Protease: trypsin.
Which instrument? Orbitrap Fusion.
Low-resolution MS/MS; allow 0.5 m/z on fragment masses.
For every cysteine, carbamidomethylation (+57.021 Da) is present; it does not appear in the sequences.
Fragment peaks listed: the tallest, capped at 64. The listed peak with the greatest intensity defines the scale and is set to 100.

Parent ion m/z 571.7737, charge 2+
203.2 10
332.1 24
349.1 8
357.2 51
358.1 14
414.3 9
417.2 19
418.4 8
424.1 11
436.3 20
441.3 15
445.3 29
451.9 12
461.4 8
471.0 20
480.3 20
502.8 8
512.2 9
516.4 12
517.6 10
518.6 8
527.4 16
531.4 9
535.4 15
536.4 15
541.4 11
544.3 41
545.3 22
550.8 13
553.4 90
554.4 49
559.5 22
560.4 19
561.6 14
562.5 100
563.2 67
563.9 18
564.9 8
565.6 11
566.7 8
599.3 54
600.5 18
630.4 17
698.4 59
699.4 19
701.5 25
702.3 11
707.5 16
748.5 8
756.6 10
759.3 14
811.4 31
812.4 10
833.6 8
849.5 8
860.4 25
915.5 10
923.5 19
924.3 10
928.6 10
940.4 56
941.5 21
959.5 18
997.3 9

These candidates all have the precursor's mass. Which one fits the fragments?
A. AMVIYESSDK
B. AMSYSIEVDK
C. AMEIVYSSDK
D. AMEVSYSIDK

C (AMEIVYSSDK). Number of matched b and y ions: 8 for A, 4 for B, 13 for C and 7 for D.

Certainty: high
Assignments:
- 349.1: y3+
- 436.3: y4+
- 599.3: y5+
- 698.4: y6+
- 811.4: y7+
- 940.4: y8+
- 203.2: b2+
- 332.1: b3+
- 445.3: b4+
- 544.3: b5+
- 707.5: b6+
- 417.2: a4+
- 562.5: parent-H2O++
- 699.4: y6+ isotope
- 812.4: y7+ isotope
- 941.5: y8+ isotope